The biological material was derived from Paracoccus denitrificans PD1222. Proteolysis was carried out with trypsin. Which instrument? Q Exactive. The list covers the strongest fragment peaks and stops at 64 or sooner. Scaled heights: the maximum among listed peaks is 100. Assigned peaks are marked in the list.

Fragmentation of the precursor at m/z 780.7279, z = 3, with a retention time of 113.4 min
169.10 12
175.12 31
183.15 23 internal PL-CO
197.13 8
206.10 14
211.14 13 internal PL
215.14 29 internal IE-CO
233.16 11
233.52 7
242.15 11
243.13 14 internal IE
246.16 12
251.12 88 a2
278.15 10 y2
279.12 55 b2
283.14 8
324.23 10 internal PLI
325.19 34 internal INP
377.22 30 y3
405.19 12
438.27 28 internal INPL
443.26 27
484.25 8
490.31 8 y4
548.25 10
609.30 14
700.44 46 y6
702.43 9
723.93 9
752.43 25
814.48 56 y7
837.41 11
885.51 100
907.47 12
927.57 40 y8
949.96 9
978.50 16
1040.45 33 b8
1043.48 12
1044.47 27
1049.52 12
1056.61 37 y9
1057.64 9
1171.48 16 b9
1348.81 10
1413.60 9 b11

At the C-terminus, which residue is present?
The residue is lysine (K).

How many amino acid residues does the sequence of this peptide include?
Peptide length = 19 residues.

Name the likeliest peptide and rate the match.
MFIEKDM[Oxidation]EMLEINPLIVMK (probable)

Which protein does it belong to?
Succinate--CoA ligase [ADP-forming] subunit beta (sucC, A1AZH7), residues 197 to 215.

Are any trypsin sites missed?
Total missed: 1 (after K5).

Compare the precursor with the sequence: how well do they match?
The computed m/z is 780.7289; the error is therefore -1.3 ppm.